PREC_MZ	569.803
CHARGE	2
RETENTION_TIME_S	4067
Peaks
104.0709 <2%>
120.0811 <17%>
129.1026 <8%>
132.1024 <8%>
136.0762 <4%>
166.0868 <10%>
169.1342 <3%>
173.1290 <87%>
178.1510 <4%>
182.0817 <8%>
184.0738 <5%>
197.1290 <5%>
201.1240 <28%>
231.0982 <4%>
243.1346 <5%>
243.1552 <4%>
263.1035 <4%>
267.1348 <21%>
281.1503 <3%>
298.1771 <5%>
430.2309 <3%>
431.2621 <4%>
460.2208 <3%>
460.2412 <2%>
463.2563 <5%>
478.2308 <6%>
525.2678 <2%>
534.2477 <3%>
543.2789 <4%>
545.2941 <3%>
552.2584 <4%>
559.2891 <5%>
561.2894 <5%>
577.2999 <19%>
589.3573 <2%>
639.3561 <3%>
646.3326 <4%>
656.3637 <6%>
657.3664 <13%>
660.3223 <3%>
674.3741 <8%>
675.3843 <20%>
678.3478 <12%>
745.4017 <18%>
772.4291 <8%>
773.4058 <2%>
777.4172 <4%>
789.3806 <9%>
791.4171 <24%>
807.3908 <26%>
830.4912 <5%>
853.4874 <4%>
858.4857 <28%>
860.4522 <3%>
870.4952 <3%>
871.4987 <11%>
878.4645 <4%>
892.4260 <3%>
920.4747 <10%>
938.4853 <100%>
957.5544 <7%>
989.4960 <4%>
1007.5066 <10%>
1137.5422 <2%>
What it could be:
* SIFDSKVTEI [confident]
PTMs: none
Theoretical neutral mass: 1137.5918 Da
Matched intensity: 52%
Cleavages seen: 7 of 9
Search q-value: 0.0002
Species: Homo sapiens
Precursor neutral mass: 1137.591 Da
Residues the ladder does not order: S1-I2, D4-S5
Matched peaks: 132.10: y1, 589.36: y5, 791.42: y7, 938.49: y8, 201.12: b2, 678.35: b6, 777.42: b7, 878.46: b8, 1007.51: b9, 243.13: y2-18, 773.41: y7-18, 920.47: y8-18, 860.45: b8-18, 989.50: b9-18, 173.13: a2, 561.29: precursor-17^2+, 231.10: internal-TE, 263.10: internal-FD, 430.23: internal-DSKV, 478.23: internal-FDSK, 120.08: Imm-F

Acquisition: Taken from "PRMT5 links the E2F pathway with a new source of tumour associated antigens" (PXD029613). Sampled organism(s): Homo sapiens. Sample conditions: strain: HCT116; material: colon cancer cells. The spectra come from peptides that were not subjected to protease digestion. Measurements were performed with Orbitrap Fusion Lumos as the instrument.